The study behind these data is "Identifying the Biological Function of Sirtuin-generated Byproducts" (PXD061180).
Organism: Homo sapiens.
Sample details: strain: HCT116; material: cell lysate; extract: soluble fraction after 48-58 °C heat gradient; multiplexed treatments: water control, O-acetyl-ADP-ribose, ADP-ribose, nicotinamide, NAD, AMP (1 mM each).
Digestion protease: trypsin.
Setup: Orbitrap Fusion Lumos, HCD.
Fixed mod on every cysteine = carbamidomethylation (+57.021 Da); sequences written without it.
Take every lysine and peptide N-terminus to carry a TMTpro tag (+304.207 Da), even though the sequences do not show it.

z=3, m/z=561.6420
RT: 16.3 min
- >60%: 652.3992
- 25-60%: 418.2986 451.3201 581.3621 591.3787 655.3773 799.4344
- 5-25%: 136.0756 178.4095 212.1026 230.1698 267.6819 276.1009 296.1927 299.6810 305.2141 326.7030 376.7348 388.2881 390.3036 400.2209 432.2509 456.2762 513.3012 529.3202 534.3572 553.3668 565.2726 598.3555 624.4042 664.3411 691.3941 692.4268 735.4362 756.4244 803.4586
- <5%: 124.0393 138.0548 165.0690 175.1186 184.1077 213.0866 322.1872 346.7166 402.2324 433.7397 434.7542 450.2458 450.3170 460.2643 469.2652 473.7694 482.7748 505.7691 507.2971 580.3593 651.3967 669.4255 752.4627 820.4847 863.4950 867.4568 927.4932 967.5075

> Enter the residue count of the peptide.
The peptide has 9 residues.

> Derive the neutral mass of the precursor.
That works out to 1681.904 Da: (m/z − 1.00728) × 3.

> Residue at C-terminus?
Lysine (K)

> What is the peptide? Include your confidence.
LYAM[+15.9949]QTGM[+15.9949]K [confident]

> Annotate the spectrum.
652.40 → b3+
581.36 → b2+
451.32 → y1+
591.38 → y3-CH4SO+
655.38 → y3+
418.30 → b1+
799.43 → b4+
534.36 → y2-CH4SO+
692.43 → y4-CH4SO+
735.44 → b4-CH4SO+
756.42 → y4+
305.21 → whole tag
598.36 → y2+
267.68 → y2-CH4SO++
553.37 → a2+
390.30 → a1+
276.10 → internal M[+15.9949]Q
299.68 → y2++
624.40 → a3+
136.08 → immonium Y
927.49 → b5+
433.74 → y5-H2O++
863.50 → b5-CH4SO+
820.48 → y5-CH4SO+
867.46 → y5-NH3+

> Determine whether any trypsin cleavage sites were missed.
No, none.

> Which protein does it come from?
Vacuolar protein sorting-associated protein VTA1 homolog (VTA1, Q9NP79), residues 40 to 48.

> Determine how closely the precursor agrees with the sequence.
The calculated m/z equals 561.6416; accordingly, the error equals +0.8 ppm.